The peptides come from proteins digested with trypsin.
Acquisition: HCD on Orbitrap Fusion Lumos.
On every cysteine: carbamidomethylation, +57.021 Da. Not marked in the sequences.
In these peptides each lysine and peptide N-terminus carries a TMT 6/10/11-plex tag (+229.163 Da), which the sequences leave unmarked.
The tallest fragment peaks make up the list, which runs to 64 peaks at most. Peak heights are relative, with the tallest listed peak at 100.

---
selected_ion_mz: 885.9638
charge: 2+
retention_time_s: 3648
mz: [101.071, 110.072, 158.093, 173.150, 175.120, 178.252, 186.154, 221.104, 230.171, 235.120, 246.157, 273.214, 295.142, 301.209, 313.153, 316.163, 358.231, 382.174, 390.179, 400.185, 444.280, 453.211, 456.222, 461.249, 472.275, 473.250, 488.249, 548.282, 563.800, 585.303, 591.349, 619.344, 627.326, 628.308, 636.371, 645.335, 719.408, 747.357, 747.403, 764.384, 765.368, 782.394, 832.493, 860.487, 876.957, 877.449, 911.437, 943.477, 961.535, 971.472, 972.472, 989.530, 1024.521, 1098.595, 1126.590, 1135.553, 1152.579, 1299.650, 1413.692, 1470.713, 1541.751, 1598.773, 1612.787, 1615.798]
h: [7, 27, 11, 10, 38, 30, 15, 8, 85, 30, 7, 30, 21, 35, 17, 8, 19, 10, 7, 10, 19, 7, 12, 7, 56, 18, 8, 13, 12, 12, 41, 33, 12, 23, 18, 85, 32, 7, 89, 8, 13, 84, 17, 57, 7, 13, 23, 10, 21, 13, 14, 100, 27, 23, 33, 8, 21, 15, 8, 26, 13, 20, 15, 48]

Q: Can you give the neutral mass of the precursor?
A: Neutral mass: 1769.913 Da; formula: (m/z − 1.00728) × 2.

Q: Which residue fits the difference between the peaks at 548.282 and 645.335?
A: Taking the difference yields 97.053, in agreement with proline (P), residue mass 97.053.

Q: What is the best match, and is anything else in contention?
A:
1. AGNFQLEHPSQSAR [99%]

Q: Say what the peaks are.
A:
101.071 → imm. Q
110.072 → imm. H
158.093 → y1-NH3
175.120 → y1
230.171 → tag ion
235.120 → internal-HP
246.157 → y2
273.214 → a1
295.142 → internal-PSQ-H2O
301.209 → b1
313.153 → internal-PSQ
316.163 → y3-NH3
358.231 → b2
390.179 → internal-NFQ
400.185 → internal-PSQS
444.280 → a3
456.222 → y8²⁺
461.249 → y4
472.275 → b3
548.282 → y5
563.800 → b8²⁺
591.349 → a4
619.344 → b4
627.326 → y6-H2O
628.308 → y6-NH3
645.335 → y6
719.408 → a5
747.403 → b5
764.384 → y7-H2O
765.368 → y7-NH3
782.394 → y7
832.493 → a6
860.487 → b6
876.957 → precursor-H2O²⁺
877.449 → precursor-NH3²⁺
911.437 → y8
961.535 → a7
989.530 → b7
1024.521 → y9
1098.595 → a8
1126.590 → b8
1135.553 → y10-NH3
1152.579 → y10
1299.650 → y11
1413.692 → y12
1470.713 → y13